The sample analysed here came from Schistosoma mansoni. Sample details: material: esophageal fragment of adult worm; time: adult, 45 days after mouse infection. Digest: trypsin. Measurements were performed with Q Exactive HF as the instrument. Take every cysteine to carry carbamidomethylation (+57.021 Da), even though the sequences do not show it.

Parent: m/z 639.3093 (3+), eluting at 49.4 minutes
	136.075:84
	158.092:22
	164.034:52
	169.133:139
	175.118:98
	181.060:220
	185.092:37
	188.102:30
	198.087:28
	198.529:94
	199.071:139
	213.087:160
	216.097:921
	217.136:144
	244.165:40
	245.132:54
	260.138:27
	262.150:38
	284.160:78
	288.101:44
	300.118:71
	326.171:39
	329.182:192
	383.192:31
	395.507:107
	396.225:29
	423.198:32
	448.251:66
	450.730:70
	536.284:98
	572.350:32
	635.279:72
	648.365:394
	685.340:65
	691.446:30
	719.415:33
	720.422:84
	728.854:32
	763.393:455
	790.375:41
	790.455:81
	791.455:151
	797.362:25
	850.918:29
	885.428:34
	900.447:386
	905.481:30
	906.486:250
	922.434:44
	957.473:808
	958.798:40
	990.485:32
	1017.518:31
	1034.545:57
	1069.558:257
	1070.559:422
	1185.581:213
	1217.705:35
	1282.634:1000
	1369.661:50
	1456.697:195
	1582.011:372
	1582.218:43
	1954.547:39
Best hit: SQLMSSPDLGHDLSSVSR
Chance of being right: 99%
Modifications: none; Monoisotopic mass: 1914.9105 Da; Share of listed intensity explained: 70%; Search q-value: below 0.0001; From protein: Spectrin beta chain (A0A3Q0KNV9); Species: Schistosoma mansoni; Neutral mass: 1914.906 Da; Order not shown by the fragments: S1-Q2, L13-S14, S15-V16
Ions assigned: 175.118 (y1) | 262.150 (y2) | 448.251 (y4) | 648.365 (y6) | 763.393 (y7) | 900.447 (y8) | 450.730 (y8^2+) | 957.473 (y9) | 1070.559 (y10) | 1185.581 (y11) | 1282.634 (y12) | 1369.661 (y13) | 685.340 (y13^2+) | 1456.697 (y14) | 728.854 (y14^2+) | 850.918 (y16^2+) | 216.097 (b2) | 329.182 (b3) | 158.092 (y1-17) | 198.087 (b2-18) | 199.071 (b2-17) | 188.102 (a2) | 185.092 (internal SP) | 213.087 (internal PD) | 217.136 (internal LM-28) | 245.132 (internal LM) | 300.118 (internal SPD) | 326.171 (internal PDL) | 383.192 (internal PDLG) | 423.198 (internal DLGH) | 635.279 (internal PDLGHD)
Looks chimeric with: GGQQDAFNLGIR, 2+, precursor 638.33. Ions: 572.350 (y5) | 719.415 (y6) | 790.455 (y7) | 905.481 (y8)